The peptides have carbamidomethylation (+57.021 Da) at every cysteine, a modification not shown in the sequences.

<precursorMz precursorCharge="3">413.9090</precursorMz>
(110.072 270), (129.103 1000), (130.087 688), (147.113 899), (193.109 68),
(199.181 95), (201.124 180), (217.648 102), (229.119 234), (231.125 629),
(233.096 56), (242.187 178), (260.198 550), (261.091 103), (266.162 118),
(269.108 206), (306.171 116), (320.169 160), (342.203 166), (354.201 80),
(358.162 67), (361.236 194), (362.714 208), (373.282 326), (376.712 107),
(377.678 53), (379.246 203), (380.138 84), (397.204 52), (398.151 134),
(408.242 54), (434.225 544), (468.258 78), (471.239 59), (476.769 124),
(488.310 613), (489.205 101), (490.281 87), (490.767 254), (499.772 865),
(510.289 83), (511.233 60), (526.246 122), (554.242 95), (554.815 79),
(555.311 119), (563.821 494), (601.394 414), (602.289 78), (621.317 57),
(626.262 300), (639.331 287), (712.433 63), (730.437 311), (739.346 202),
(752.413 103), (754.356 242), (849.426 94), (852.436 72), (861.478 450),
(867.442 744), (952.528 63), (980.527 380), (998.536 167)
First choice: IKHMEIDIIK
Chance of being right: 99%
Molecular formula: C56H98N14O15S; Calculated monoisotopic mass: 1238.7057 Da; Precursor mass error: -0.4 ppm; Cleavages seen: 9 of 9; Observed mass: 1238.705 Da
Peak labels: 147.113 y1 +K, 260.198 y2 +I, 373.282 y3 +I, 488.310 y4 +D, 601.394 y5 +I, 730.437 y6 +E, 861.478 y7 +M, 998.536 y8 +H, 499.772 y8²⁺, 563.821 y9²⁺ +K, 242.187 b2 +IK, 379.246 b3 +H, 510.289 b4 +M, 639.331 b5 +E, 320.169 b5²⁺, 752.413 b6 +I, 376.712 b6²⁺, 867.442 b7 +D, 434.225 b7²⁺, 980.527 b8 +I, 490.767 b8²⁺, 129.103 y1-H2O, 130.087 y1-NH3, 712.433 y6-H2O, 554.815 y9-H2O²⁺, 555.311 y9-NH3²⁺, 361.236 b3-H2O, 621.317 b5-H2O, 849.426 b7-H2O, 952.528 a8, 201.124 ID-CO internal, 229.119 ID internal, 233.096 ME-CO internal, 261.091 ME internal, 266.162 KH internal, 269.108 HM internal, 342.203 IDI internal, 358.162 EID internal, 380.138 HME-H2O internal, 397.204 KHM internal, 398.151 HME internal, 489.205 MEID internal, 511.233 HMEI internal, 526.246 KHME internal, 110.072 Imm-H

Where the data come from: Derived from Homo sapiens. Proteins were digested with trypsin. Frag. method: HCD.